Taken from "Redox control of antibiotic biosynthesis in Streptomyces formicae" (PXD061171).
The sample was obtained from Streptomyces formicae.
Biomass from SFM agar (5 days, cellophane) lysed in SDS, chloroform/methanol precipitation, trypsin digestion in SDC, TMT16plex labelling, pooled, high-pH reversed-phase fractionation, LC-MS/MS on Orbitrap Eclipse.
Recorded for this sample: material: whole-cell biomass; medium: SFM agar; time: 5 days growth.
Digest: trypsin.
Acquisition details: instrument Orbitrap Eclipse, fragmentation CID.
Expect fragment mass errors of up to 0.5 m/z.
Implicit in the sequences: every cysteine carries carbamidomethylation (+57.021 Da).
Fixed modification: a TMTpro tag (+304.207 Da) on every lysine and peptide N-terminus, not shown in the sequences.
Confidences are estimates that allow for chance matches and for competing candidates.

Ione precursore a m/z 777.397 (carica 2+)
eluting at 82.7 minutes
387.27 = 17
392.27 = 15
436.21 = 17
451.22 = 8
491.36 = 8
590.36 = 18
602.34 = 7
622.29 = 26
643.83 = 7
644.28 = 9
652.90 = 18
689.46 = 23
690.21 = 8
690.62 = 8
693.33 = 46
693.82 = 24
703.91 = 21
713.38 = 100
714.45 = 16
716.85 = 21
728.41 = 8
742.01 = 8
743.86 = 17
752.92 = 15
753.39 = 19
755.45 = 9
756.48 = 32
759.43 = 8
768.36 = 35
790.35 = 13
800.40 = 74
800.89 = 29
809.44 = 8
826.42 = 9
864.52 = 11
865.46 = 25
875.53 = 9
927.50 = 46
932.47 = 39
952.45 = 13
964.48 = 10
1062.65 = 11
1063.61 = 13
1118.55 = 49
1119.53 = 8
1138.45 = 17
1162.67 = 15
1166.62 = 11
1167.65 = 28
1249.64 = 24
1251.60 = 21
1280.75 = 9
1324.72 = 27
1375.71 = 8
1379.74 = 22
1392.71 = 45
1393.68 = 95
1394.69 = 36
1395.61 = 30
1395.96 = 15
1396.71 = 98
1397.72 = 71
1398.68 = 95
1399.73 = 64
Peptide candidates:
#1 MGEGWSWIQR 0.90
Cleavages seen: 8 of 9
Assignments:
387.27 = 17 "?"
392.27 = 15 "?"
436.21 = 17 "b(1)+"
451.22 = 8 "?"
491.36 = 8 "?"
590.36 = 18 "?"
602.34 = 7 "y(4)+"
622.29 = 26 "b(3)+"
643.83 = 7 "?"
644.28 = 9 "?"
652.90 = 18 "?"
689.46 = 23 "y(5)+"
690.21 = 8 "?"
690.62 = 8 "?"
693.33 = 46 "?"
693.82 = 24 "?"
703.91 = 21 "?"
713.38 = 100 "?"
714.45 = 16 "?"
716.85 = 21 "?"
728.41 = 8 "?"
742.01 = 8 "?"
743.86 = 17 "?"
752.92 = 15 "?"
753.39 = 19 "?"
755.45 = 9 "?"
756.48 = 32 "?"
759.43 = 8 "?"
768.36 = 35 "precursor-H2O++"
790.35 = 13 "?"
800.40 = 74 "?"
800.89 = 29 "?"
809.44 = 8 "?"
826.42 = 9 "?"
864.52 = 11 "?"
865.46 = 25 "b(5)+"
875.53 = 9 "y(6)+"
927.50 = 46 "?"
932.47 = 39 "y(7)+"
952.45 = 13 "b(6)+"
964.48 = 10 "?"
1062.65 = 11 "?"
1063.61 = 13 "?"
1118.55 = 49 "y(9)+"
1119.53 = 8 "y(9)+ M+1"
1138.45 = 17 "b(7)+"
1162.67 = 15 "?"
1166.62 = 11 "?"
1167.65 = 28 "?"
1249.64 = 24 "?"
1251.60 = 21 "b(8)+"
1280.75 = 9 "?"
1324.72 = 27 "?"
1375.71 = 8 "?"
1379.74 = 22 "b(9)+"
1392.71 = 45 "?"
1393.68 = 95 "?"
1394.69 = 36 "?"
1395.61 = 30 "?"
1395.96 = 15 "?"
1396.71 = 98 "?"
1397.72 = 71 "?"
1398.68 = 95 "?"
1399.73 = 64 "?"